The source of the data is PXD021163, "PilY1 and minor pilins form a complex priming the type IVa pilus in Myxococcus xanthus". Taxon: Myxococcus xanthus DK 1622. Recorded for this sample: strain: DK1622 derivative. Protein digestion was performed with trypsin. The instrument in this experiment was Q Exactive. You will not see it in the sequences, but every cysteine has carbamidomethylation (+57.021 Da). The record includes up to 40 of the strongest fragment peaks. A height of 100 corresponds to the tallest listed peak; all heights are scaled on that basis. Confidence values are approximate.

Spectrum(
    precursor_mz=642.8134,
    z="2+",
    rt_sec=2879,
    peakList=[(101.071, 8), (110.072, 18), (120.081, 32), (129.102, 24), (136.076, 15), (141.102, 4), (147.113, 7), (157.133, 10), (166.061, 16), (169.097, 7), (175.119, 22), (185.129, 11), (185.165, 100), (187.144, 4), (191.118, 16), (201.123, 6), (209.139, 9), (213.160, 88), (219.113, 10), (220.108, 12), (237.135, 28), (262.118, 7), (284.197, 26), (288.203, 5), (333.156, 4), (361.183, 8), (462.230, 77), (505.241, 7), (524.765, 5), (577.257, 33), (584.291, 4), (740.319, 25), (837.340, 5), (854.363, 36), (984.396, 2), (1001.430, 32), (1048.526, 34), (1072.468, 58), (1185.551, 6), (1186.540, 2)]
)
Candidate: VLAFNYDTGER
Conf.: 99%
Modified residues: none | Molecular formula: C57H85N15O19 | Error: -1.8 ppm | Share of listed intensity explained: 76% | Backbone bonds with an ion: 9 of 10 | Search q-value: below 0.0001 | Measured neutral mass: 1283.612 Da | Order not fixed by the main ion series: G9-E10
Fragment matches: [(185.165, "a2"), (213.160, "b2"), (462.230, "y4"), (1072.468, "y9"), (854.363, "y7"), (577.257, "y5"), (120.081, "imm. F"), (1001.430, "y8"), (284.197, "b3"), (740.319, "y6"), (175.119, "y1"), (191.118, "int AF-CO"), (136.076, "imm. Y"), (185.129, "int LA"), (219.113, "int AF"), (157.133, "int LA-CO"), (361.183, "y3"), (262.118, "int FN"), (1185.551, "y10"), (837.340, "y7-NH3"), (333.156, "int AFN"), (984.396, "y8-NH3")]